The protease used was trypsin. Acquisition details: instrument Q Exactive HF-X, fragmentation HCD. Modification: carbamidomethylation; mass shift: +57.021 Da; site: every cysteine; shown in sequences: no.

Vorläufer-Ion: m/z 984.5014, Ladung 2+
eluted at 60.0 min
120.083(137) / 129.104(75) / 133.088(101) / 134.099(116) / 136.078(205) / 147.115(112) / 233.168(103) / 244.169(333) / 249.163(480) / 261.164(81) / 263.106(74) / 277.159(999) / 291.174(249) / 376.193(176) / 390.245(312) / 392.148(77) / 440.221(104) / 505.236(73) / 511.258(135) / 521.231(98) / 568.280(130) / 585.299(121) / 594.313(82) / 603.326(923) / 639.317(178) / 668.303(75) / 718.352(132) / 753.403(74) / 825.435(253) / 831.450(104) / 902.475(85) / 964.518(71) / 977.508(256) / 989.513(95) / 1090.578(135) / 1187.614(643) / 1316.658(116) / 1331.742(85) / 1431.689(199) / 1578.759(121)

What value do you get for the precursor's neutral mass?
Neutral mass: 1966.988 Da; formula: (m/z − 1.00728) × 2.

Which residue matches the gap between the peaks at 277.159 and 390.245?
Taking the difference yields 113.086, in agreement with leucine or isoleucine (L/I), residue mass 113.084.

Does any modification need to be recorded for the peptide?
No, nothing to report.

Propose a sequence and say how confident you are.
YLLFDEPTSALDPEMVK (prob. 0.99)

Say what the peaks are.
120.083 -> imm F; 129.104 -> y1-H2O; 136.078 -> imm Y; 147.115 -> y1; 233.168 -> internal LF-CO; 249.163 -> a2; 261.164 -> internal LF; 263.106 -> internal FD; 277.159 -> b2; 376.193 -> internal LFD; 390.245 -> b3; 505.236 -> internal LFDE; 585.299 -> internal PTSALD; 594.313 -> y11^2; 603.326 -> y5; 718.352 -> y6; 902.475 -> y8; 989.513 -> y9; 1187.614 -> y11; 1316.658 -> y12; 1431.689 -> y13; 1578.759 -> y14